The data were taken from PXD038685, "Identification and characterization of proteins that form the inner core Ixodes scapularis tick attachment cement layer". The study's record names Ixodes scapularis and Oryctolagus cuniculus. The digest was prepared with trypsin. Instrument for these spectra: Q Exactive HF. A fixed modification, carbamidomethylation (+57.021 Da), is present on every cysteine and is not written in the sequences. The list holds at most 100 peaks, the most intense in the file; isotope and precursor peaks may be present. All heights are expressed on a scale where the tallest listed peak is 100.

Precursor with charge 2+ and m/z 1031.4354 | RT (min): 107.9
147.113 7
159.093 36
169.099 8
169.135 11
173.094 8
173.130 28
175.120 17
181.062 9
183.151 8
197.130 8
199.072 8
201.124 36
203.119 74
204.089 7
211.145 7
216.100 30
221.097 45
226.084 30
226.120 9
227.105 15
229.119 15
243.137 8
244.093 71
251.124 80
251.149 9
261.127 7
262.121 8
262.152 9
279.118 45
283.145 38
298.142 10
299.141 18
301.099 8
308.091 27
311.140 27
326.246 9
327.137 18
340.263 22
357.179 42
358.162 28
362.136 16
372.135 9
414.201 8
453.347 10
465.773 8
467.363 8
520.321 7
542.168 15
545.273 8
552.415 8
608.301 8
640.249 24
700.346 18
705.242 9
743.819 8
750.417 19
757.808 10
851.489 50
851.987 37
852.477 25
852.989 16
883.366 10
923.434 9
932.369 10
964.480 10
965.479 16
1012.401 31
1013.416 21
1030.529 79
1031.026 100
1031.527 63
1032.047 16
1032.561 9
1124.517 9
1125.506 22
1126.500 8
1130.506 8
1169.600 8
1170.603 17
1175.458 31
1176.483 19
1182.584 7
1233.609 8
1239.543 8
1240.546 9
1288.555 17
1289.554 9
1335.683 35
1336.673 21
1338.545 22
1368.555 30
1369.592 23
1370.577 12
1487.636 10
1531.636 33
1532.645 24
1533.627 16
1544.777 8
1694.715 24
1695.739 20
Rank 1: NEIGWNIHCDEYYFMA (high, 99%)
Mods: only the fixed ones
Formula: C93H124N22O28S2
Matched intensity: 21%
Backbone bonds with an ion: 10 of 15
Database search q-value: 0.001
From protein: Putative vitellogenin-1 (A0A4D5RFE2)
Precursor neutral mass: 2060.856 Da
Peptide ends: one end was not made by the enzyme
Peak identities: 244.093 is b2; 221.097 is y2; 357.179 is b3; 159.093 is Imm-W; 1531.636 is b12; 1368.555 is b11; 226.084 is b2-H2O; 216.100 is a2; 1532.645 is b12 isotope; 1694.715 is b13; 542.168 is int(HCDE); 964.480 is b8; 757.808 is b12-NH3²⁺; 1240.546 is b10 isotope; 1124.517 is b9; 414.201 is b4; 1239.543 is b10